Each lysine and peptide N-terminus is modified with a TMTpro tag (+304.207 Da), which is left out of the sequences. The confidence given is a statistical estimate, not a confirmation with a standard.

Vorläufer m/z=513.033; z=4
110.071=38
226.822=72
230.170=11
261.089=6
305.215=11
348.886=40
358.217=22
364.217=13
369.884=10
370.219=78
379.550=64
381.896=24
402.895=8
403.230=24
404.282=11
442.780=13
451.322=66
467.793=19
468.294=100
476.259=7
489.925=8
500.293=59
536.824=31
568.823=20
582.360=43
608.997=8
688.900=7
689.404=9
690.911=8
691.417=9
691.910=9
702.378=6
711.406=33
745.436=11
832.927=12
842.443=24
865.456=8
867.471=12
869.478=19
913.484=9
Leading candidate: M[+15.9949]KDHAMEMK (0.99)
Matched intensity: 43%
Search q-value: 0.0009
Protein's organism: Bdellovibrio bacteriovorus
Order taken from the database: M1-K2
Peak annotations:
110.071=38 "imm H"
226.822=72 "none"
230.170=11 "none"
261.089=6 "int ME"
305.215=11 "cleaved tag"
348.886=40 "none"
358.217=22 "none"
364.217=13 "none"
369.884=10 "none"
370.219=78 "none"
379.550=64 "b4+++"
381.896=24 "none"
402.895=8 "none"
403.230=24 "b5+++"
404.282=11 "none"
442.780=13 "b2++"
451.322=66 "y1+"
467.793=19 "none"
468.294=100 "none"
476.259=7 "none"
489.925=8 "b7+++"
500.293=59 "b3++"
536.824=31 "none"
568.823=20 "b4++"
582.360=43 "y2+"
608.997=8 "none"
688.900=7 "none"
689.404=9 "none"
690.911=8 "none"
691.417=9 "none"
691.910=9 "none"
702.378=6 "none"
711.406=33 "y3+"
745.436=11 "none"
832.927=12 "none"
842.443=24 "y4+"
865.456=8 "none"
867.471=12 "none"
869.478=19 "none"
913.484=9 "y5+"

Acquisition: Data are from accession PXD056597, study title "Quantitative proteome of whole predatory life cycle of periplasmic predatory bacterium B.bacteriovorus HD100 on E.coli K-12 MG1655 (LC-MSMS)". The biological material was derived from Bdellovibrio bacteriovorus HD100. Proteolysis was carried out with trypsin. Instrument: Orbitrap Fusion Lumos.